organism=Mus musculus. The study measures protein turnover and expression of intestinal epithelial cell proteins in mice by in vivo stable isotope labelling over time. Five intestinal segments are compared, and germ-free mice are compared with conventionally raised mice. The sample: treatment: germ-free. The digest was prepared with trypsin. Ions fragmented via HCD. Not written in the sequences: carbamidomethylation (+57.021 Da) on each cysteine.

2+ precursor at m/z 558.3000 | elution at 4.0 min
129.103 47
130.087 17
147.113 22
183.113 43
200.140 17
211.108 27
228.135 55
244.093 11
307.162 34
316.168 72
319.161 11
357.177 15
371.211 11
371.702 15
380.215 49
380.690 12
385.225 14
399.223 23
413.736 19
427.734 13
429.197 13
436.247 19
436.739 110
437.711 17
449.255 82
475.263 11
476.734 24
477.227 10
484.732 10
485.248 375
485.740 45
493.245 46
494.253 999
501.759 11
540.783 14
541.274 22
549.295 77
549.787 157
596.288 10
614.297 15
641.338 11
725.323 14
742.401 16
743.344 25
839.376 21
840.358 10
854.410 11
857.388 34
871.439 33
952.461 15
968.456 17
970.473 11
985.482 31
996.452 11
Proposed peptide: LNEQRRGDK (99%)
Modified residues: none; Molecular formula: C44H78N18O16; Calculated mass: 1114.5843 Da; Precursor error: +1.0 ppm; Share of listed intensity explained: 39%; Bond coverage: 7 of 8; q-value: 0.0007
Peak assignments:
ion	m/z
y1-H2O+	129.10
y1-NH3+	130.09
y1+	147.11
a2+	200.14
b2-NH3+	211.11
b2+	228.14
y3+	319.16
b3+	357.18
y6-H2O++	371.21
y6-NH3++	371.70
y6++	380.22
b6++	399.22
b7++	427.73
y4+	475.26
b8-NH3++	476.73
b8++	485.25
y8-NH3++	493.25
y8++	501.76
prec-H2O++	549.30
prec-NH3++	549.79
b5+	641.34
y6-NH3+	742.40
y7-NH3+	871.44
b8-NH3+	952.46
y8-NH3+	985.48